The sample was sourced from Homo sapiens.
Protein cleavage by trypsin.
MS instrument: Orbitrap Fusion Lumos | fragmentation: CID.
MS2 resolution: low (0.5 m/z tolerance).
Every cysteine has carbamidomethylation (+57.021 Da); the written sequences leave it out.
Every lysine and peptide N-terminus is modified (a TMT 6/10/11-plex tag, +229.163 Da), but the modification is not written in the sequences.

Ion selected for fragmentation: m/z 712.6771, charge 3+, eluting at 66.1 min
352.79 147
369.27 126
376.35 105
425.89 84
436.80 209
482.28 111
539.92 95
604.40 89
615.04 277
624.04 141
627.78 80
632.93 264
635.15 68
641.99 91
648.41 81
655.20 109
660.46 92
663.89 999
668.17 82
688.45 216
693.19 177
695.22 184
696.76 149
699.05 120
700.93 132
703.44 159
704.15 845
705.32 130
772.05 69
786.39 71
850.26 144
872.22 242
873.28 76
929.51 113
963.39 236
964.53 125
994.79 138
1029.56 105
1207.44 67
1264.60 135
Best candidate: SQEYLLDEGPAPGT[+79.9663]PPR, good, 90%
Theoretical neutral mass: 2135.0139 Da | Mass error: -2.1 ppm | Share of listed intensity explained: 41% | Bond coverage: 5 of 16 | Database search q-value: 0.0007 | Measured neutral mass: 2135.009 Da
Peak annotations:
y6²⁺: 352.79
y3 or b4²⁺: 369.27
y8²⁺: 436.80
b8²⁺: 604.40
b9²⁺: 632.93
y6: 704.15
y6 13C: 705.32
b5: 850.26
y8: 872.22
y8 13C: 873.28
b6: 963.39
b6 13C: 964.53
b8: 1207.44
b9: 1264.60